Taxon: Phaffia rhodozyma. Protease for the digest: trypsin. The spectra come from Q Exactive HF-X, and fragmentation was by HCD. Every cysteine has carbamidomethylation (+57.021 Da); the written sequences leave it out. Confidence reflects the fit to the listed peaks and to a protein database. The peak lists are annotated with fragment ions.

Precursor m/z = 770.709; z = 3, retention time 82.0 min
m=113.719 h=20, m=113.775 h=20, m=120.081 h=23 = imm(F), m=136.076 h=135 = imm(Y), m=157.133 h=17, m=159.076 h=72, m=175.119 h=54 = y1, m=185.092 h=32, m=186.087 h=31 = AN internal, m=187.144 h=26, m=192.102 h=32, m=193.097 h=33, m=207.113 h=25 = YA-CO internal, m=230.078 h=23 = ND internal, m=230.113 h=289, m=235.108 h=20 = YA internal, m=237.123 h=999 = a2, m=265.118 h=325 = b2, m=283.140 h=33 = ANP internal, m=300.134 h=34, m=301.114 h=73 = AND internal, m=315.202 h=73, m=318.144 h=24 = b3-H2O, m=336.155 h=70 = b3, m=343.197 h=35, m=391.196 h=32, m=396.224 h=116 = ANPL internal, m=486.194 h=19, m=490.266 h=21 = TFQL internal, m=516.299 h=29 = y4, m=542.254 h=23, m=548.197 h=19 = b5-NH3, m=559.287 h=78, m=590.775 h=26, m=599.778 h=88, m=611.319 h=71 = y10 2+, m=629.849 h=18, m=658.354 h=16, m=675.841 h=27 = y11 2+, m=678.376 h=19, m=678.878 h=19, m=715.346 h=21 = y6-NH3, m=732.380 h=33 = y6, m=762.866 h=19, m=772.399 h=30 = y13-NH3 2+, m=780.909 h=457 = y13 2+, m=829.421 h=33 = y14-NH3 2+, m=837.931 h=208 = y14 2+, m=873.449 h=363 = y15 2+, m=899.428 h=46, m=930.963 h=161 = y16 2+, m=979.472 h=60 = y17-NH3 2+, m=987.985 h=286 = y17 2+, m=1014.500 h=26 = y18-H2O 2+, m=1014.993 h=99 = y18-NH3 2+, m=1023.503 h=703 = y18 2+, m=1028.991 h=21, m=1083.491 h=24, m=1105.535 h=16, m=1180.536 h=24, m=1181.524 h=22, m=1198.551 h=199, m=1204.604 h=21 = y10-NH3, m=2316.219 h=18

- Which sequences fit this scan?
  {"TYANDANPLETFQLSEANRR": "99%"}

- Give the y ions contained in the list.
  y1, y4, y6, y10, y11, y13, y14, y15, y16, y17 and y18.

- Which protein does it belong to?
  Mitochondrial import inner membrane translocase subunit TIM50 (A0A0F7SPV7), residues 377 to 396.